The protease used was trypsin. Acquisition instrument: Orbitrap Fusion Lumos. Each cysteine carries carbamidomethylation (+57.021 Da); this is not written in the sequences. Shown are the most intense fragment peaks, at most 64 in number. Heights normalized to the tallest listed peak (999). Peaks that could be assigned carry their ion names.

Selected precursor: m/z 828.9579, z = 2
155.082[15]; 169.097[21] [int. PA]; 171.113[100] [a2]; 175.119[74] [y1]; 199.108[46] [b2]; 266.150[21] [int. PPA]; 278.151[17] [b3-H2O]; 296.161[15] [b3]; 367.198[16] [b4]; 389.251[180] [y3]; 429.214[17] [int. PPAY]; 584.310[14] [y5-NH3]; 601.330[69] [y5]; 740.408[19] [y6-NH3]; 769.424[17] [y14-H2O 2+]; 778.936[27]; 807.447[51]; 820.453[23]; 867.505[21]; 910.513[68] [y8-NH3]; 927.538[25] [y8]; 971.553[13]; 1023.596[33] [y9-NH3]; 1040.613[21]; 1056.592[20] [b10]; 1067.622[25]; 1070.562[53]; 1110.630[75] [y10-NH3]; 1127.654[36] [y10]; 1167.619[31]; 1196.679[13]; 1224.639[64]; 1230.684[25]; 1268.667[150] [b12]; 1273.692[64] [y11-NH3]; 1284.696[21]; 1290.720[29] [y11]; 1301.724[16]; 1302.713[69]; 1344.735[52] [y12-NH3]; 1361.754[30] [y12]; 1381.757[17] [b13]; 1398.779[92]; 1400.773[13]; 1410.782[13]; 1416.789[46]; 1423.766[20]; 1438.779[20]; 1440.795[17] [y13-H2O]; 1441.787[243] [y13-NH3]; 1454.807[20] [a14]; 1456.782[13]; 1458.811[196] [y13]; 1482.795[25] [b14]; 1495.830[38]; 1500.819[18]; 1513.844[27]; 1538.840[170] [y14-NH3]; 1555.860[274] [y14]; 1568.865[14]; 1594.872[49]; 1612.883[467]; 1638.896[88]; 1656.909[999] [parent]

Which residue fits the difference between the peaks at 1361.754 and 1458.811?
Delta = 97.057; match: proline (P) (residue mass 97.053).

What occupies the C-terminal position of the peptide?
Arginine, i.e. R.

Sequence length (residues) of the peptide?
Number of residues: 15.

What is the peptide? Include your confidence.
TPPAYSLGIRPDLTR
Match probability: 0.99